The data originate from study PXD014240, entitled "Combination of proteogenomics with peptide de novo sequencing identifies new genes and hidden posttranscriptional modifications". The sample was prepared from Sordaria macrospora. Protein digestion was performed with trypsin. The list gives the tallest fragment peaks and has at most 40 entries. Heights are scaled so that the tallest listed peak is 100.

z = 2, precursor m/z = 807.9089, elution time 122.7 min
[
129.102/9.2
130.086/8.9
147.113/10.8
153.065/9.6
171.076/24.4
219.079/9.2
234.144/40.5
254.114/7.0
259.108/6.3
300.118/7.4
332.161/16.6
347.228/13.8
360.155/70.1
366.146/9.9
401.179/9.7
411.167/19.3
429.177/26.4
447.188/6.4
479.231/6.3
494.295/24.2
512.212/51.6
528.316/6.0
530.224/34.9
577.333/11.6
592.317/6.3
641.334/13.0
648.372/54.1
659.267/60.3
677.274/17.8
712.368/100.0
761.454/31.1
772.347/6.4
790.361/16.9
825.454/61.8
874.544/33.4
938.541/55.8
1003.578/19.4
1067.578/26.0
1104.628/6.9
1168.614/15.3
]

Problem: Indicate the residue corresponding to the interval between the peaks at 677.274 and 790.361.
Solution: The gap comes to 113.087. The residue that fits is leucine or isoleucine (L/I), residue mass 113.084.

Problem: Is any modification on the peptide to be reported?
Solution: Yes, modified as follows: cyclisation to pyroglutamate on the N-terminus and oxidation on M10.

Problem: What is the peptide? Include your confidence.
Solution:
- (-17.03)-QFTSTELIAM(+15.99)FLSK - confident

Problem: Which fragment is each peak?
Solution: y1-H2O+ at 129.102, y1-NH3+ at 130.086, y1+ at 147.113, internal-AM(+15.99) at 219.079, y2+ at 234.144, b2+ at 259.108, a3+ at 332.161, y3+ at 347.228, b3+ at 360.155, internal-AM(+15.99)F at 366.146, b4-H2O+ at 429.177, b4+ at 447.188, internal-IAM(+15.99)F at 479.231, y4+ at 494.295, b5-H2O+ at 530.224, y5-CH4SO+ at 577.333, y5+ at 641.334, y6-CH4SO+ at 648.372, b6-H2O+ at 659.267, b6+ at 677.274, y6+ at 712.368, y7-CH4SO+ at 761.454, b7-H2O+ at 772.347, b7+ at 790.361, y7+ at 825.454, y8-CH4SO+ at 874.544, y8+ at 938.541, y9-CH4SO+ at 1003.578, y9+ at 1067.578, y10-CH4SO+ at 1104.628, y10+ at 1168.614